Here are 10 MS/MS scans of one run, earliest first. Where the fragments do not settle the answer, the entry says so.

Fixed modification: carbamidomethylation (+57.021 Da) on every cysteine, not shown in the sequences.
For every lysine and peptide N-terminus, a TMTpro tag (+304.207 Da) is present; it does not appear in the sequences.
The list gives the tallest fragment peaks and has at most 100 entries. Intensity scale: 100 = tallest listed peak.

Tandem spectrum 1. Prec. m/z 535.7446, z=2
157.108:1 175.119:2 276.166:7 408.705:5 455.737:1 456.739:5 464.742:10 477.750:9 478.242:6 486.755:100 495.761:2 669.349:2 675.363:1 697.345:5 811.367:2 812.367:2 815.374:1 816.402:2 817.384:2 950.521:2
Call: no reliable match
Precursor neutral mass: 1069.475 Da

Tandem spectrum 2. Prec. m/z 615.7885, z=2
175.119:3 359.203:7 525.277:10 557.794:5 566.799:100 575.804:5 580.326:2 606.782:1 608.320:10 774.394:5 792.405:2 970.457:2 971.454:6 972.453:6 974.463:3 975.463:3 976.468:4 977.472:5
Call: SSEPS(+79.97)PSR
Chance of being right: 80%
Also possible: SSEPSPS(+79.97)R (5%)
The doubt is over which residue is modified.
Organism: Homo sapiens | Precursor neutral mass: 1229.562 Da
Marked peaks, assuming the first:
175.119: y1
359.203: y3
608.320: b3
525.277: y5-H3PO4
774.394: b5-H3PO4
580.326: a3
566.799: prec-H3PO4²⁺
606.782: prec-H2O²⁺

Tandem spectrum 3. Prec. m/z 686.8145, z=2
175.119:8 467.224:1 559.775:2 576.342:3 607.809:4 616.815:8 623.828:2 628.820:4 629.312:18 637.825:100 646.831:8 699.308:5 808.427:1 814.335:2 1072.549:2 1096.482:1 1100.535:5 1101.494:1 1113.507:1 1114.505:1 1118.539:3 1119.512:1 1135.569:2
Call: RDYS(+79.97)YER
Chance of being right: 98%
Also possible: none found
Matched intensity: 67% | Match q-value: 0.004 | Organism: Homo sapiens | Precursor neutral mass: 1371.614 Da | Residues the ladder does not order: R1-D2, Y3-S4, Y5-E6
Marked peaks:
175.119: y1
467.224: y3
576.342: b2
699.308: y5-H3PO4
814.335: y6-H3PO4
808.427: b4-H3PO4
1100.535: b6-H3PO4
637.825: prec-H3PO4²⁺

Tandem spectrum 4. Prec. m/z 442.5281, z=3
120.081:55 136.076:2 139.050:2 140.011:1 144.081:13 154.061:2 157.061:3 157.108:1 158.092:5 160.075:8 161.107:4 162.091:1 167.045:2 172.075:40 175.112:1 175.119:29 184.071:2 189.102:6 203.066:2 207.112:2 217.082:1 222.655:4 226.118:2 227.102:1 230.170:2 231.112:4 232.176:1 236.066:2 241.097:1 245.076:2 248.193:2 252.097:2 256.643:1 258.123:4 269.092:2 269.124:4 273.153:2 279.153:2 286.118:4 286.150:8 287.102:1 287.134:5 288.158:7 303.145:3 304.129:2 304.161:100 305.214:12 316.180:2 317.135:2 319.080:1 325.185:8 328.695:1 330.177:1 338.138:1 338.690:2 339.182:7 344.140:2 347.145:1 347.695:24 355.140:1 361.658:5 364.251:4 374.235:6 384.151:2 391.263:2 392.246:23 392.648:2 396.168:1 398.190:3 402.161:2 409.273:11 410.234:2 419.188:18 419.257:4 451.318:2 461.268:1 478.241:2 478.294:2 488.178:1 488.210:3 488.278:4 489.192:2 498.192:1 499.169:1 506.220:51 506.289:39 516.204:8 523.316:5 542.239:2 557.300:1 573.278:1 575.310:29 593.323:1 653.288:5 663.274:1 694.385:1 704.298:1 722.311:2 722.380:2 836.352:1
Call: SNS(+79.97)FSDER
Chance of being right: 99%
Also possible: none found
Matched intensity: 61% | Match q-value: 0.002 | Organism: Homo sapiens | Precursor neutral mass: 1324.562 Da | Residues the ladder does not order: none
Marked peaks:
175.119: y1
304.161: y2
419.188: y3
506.220: y4
653.288: y5
392.246: b1
506.289: b2
157.108: y1-H2O
158.092: y1-NH3
286.150: y2-H2O
287.134: y2-NH3
402.161: y3-NH3
488.210: y4-H2O
489.192: y4-NH3
722.311: y6-H3PO4
361.658: y6-H3PO4²⁺
836.352: y7-H3PO4
488.278: b2-H2O
575.310: b3-H3PO4
722.380: b4-H3PO4
364.251: a1
478.294: a2
203.066: internal-SD
217.082: internal-DE-CO
245.076: internal-DE
120.081: F immonium
305.214: whole tag

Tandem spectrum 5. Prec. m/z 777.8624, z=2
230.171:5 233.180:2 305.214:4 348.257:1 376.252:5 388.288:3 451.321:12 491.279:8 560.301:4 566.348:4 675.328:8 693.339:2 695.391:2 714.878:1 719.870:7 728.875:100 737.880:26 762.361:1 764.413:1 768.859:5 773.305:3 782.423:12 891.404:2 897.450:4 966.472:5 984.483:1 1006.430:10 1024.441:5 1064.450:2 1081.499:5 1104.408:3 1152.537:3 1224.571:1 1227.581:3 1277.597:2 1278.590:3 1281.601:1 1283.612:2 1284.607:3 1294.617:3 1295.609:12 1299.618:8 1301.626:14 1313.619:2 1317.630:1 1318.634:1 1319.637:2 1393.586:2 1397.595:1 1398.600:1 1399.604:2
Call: ADS(+79.97)DSEDK
Chance of being right: 99%
Also possible: none found
Matched intensity: 63% | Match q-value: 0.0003 | Organism: Homo sapiens | Precursor neutral mass: 1553.710 Da | Residues the ladder does not order: none
Marked peaks:
451.321: y1
566.348: y2
695.391: y3
782.423: y4
897.450: y5
1064.450: y6
376.252: b1
491.279: b2
773.305: b4
1104.408: b7
764.413: y4-H2O
966.472: y6-H3PO4
1081.499: y7-H3PO4
560.301: b3-H3PO4
675.328: b4-H3PO4
762.361: b5-H3PO4
891.404: b6-H3PO4
1006.430: b7-H3PO4
348.257: a1
728.875: prec-H3PO4²⁺
768.859: prec-H2O²⁺
305.214: whole tag

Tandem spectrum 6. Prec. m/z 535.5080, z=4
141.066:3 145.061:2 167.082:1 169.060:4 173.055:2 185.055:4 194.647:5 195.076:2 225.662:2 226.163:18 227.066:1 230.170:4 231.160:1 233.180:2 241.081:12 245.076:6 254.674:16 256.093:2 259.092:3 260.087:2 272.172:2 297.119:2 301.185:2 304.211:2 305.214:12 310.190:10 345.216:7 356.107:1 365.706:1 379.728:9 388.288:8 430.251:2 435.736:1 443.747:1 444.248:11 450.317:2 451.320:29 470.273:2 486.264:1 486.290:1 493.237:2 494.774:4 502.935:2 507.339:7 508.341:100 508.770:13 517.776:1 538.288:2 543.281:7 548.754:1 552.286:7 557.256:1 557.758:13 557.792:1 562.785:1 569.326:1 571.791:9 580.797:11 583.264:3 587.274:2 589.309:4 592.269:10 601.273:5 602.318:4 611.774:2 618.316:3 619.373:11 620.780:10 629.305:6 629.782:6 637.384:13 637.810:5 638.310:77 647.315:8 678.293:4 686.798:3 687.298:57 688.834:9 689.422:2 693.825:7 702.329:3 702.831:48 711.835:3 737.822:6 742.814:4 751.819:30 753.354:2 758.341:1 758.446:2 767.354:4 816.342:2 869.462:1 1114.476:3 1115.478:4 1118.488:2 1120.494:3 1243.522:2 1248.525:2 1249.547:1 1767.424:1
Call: RVES(+79.97)EESGDEEGK
Chance of being right: 99%
Also possible: none found
Matched intensity: 75% | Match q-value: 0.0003 | Organism: Homo sapiens | Precursor neutral mass: 2138.003 Da | Residues the ladder does not order: V2-E3, S4-E5
Marked peaks:
451.320: y1
226.163: y1²⁺
508.341: y2
254.674: y2²⁺
637.384: y3
231.160: b1²⁺
689.422: b3
345.216: b3²⁺
493.237: b5²⁺
557.758: b6²⁺
601.273: b7²⁺
629.782: b8²⁺
687.298: b9²⁺
751.819: b10²⁺
816.342: b11²⁺
619.373: y3-H2O
310.190: y3-H2O²⁺
758.446: b4-H3PO4
379.728: b4-H3PO4²⁺
444.248: b5-H3PO4²⁺
508.770: b6-H3PO4²⁺
548.754: b6-H2O²⁺
552.286: b7-H3PO4²⁺
592.269: b7-H2O²⁺
580.797: b8-H3PO4²⁺
620.780: b8-H2O²⁺
638.310: b9-H3PO4²⁺
678.293: b9-H2O²⁺
702.831: b10-H3PO4²⁺
742.814: b10-H2O²⁺
767.354: b11-H3PO4²⁺
145.061: internal-SG
173.055: internal-GD
227.066: internal-DE-H2O
241.081: internal-EE-H2O
245.076: internal-DE
259.092: internal-EE
260.087: internal-SGD
305.214: whole tag

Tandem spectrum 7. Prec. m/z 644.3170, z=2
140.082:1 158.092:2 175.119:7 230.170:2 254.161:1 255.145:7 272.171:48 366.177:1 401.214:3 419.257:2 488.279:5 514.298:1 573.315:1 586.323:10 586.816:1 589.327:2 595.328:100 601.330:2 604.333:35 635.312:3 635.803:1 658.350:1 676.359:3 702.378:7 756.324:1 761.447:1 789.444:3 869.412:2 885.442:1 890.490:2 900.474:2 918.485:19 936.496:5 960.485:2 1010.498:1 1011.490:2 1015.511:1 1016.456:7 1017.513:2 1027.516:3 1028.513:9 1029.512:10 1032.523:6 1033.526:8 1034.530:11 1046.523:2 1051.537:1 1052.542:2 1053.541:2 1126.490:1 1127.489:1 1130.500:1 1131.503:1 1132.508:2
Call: NS(+79.97)TSIEPR
Chance of being right: 99%
Also possible: none found
Matched intensity: 63% | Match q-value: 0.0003 | Organism: Homo sapiens | Precursor neutral mass: 1286.619 Da | Residues the ladder does not order: none
Marked peaks:
175.119: y1
272.171: y2
401.214: y3
514.298: y4
601.330: y5
702.378: y6
419.257: b1
1016.456: b6
158.092: y1-NH3
254.161: y2-H2O
255.145: y2-NH3
488.279: b2-H3PO4
589.327: b3-H3PO4
676.359: b4-H3PO4
756.324: b4-H2O
789.444: b5-H3PO4
869.412: b5-H2O
918.485: b6-H3PO4
595.328: prec-H3PO4²⁺
635.312: prec-H2O²⁺
635.803: prec-NH3²⁺

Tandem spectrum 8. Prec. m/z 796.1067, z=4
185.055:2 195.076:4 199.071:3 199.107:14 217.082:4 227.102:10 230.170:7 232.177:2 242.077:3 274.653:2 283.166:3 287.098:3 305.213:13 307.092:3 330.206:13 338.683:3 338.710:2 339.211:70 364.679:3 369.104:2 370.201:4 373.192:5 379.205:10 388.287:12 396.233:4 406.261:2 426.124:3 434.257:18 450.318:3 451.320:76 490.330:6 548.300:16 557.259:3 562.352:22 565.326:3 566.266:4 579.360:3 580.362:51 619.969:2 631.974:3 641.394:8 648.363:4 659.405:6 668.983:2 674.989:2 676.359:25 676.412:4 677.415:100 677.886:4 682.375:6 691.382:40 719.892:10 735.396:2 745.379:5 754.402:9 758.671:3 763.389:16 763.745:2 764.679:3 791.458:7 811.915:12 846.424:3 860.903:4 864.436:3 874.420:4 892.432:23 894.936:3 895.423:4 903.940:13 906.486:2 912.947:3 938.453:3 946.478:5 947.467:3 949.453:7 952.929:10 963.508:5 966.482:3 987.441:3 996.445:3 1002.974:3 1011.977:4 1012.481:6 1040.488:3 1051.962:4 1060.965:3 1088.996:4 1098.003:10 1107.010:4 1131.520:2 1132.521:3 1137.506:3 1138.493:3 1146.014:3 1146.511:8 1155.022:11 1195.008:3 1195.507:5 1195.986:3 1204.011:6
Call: ENQSEGKGS(+79.97)DS(+79.97)DSEGDNPEK
Chance of being right: 65%
Also possible: ENQSEGKGS(+79.97)DSDS(+79.97)EGDNPEK (35%)
The doubt is over which residue is modified.
Organism: Homo sapiens | Precursor neutral mass: 3180.398 Da
Marked peaks, assuming the first:
451.320: y1
580.362: y2
677.415: y3
339.211: y3²⁺
791.458: y4
396.233: y4²⁺
906.486: y5
963.508: y6
434.257: b1
548.300: b2
676.359: b3
763.389: b4
892.432: b5
949.453: b6
691.382: b7²⁺
719.892: b8²⁺
860.903: b10²⁺
1195.986: b16²⁺
562.352: y2-H2O
659.405: y3-H2O
330.206: y3-H2O²⁺
946.478: y6-NH3
745.379: b4-H2O
874.420: b5-H2O
682.375: b7-H2O²⁺
754.402: b9-H3PO4²⁺
811.915: b10-H3PO4²⁺
895.423: b11-H3PO4²⁺
952.929: b12-H3PO4²⁺
996.445: b13-H3PO4²⁺
1060.965: b14-H3PO4²⁺
1204.011: b17-H3PO4²⁺
406.261: a1
648.363: a3
735.396: a4
864.436: a5
199.071: internal-SE-H2O
199.107: internal-PE-CO
217.082: internal-SE
227.102: internal-PE
287.098: internal-GDN
490.330: internal-GK
305.213: whole tag

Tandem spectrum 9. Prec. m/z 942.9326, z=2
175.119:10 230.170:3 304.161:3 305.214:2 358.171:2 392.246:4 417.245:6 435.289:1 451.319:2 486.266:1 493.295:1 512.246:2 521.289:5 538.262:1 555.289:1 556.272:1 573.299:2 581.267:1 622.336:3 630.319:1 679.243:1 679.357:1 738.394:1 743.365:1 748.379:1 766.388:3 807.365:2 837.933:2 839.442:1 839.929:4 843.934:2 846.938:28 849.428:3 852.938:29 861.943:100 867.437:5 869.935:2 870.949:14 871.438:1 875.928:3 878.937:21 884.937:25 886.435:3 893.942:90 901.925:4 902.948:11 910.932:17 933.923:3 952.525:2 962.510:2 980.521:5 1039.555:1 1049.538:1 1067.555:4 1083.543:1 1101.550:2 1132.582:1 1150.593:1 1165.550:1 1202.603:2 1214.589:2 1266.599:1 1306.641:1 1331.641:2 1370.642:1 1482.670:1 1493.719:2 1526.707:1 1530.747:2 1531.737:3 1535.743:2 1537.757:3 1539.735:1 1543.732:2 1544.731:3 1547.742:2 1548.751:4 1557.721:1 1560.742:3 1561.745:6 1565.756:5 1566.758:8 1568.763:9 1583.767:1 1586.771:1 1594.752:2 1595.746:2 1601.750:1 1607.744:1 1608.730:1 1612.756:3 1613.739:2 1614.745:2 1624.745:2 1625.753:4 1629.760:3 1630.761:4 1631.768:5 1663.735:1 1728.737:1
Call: SETGSTISM(+15.99)SS(+79.97)LER
Chance of being right: 85%
Also possible: SETGSTISM(+15.99)S(+79.97)SLER (15%)
The doubt is over which residue is modified.
Matched intensity: 34% | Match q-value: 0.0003 | Organism: Homo sapiens | Precursor neutral mass: 1883.851 Da | Residues the ladder does not order: S10-S11
Marked peaks, assuming the first:
175.119: y1
304.161: y2
417.245: y3
392.246: b1
521.289: b2
622.336: b3
679.357: b4
766.388: b5
867.437: b6
980.521: b7
1067.555: b8
1214.589: b9
486.266: y4-H3PO4
573.299: y5-H3PO4
807.365: y7-H3PO4
1165.550: y11-H3PO4
1266.599: y12-H3PO4
748.379: b5-H2O
849.428: b6-H2O
962.510: b7-H2O
1049.538: b8-H2O
1150.593: b9-CH4SO
1370.642: b11-H3PO4
1612.756: b13-H3PO4
493.295: a2
738.394: a5
839.442: a6
952.525: a7
1039.555: a8
893.942: prec-H3PO4²⁺
910.932: prec-CH4SO²⁺
933.923: prec-H2O²⁺
305.214: whole tag

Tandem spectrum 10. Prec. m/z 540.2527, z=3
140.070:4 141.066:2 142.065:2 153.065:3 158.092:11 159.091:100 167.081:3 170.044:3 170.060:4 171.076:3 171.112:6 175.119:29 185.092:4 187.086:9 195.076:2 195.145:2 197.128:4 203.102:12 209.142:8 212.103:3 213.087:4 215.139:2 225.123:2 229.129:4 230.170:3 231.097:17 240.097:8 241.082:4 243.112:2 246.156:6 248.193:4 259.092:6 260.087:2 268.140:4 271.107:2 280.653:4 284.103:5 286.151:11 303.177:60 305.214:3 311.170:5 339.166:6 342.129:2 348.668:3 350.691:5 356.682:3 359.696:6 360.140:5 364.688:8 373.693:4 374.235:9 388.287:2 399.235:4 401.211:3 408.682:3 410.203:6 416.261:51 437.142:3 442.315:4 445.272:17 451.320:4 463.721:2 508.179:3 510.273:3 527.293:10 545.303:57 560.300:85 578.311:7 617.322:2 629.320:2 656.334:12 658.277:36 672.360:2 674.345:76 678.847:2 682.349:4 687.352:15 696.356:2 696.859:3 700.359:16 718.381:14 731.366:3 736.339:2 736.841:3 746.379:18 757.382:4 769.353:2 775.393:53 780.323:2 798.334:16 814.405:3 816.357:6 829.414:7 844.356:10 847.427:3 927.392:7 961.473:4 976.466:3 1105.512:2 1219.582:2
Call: S(+79.97)ADWTEELGAR
Chance of being right: 99%
Also possible: none found
Matched intensity: 72% | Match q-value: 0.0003 | Organism: Homo sapiens | Precursor neutral mass: 1617.736 Da | Residues the ladder does not order: S1-D3
Marked peaks:
175.119: y1
246.156: y2
303.177: y3
416.261: y4
545.303: y5
674.345: y6
775.393: y7
961.473: y8
658.277: b3
844.356: b4
158.092: y1-NH3
229.129: y2-NH3
286.151: y3-NH3
399.235: y4-NH3
527.293: y5-H2O
656.334: y6-H2O
757.382: y7-H2O
445.272: b2-H3PO4
560.300: b3-H3PO4
746.379: b4-H3PO4
847.427: b5-H3PO4
927.392: b5-H2O
976.466: b6-H3PO4
1105.512: b7-H3PO4
816.357: a4
171.112: internal-LG
203.102: internal-TE-CO
213.087: internal-TE-H2O
231.097: internal-TE
241.082: internal-EE-H2O
259.092: internal-EE
342.129: internal-TEE-H2O
360.140: internal-TEE
159.091: W immonium
305.214: whole tag

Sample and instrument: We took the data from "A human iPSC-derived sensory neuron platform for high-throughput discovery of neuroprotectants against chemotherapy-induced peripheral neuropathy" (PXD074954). The sample was taken from Homo sapiens. Conditions of this sample: run type: fraction series; extract: Fe-NTA phosphopeptide enrichment; fraction: 7. The digest was prepared with trypsin. Recorded with HCD fragmentation (instrument: Orbitrap Ascend).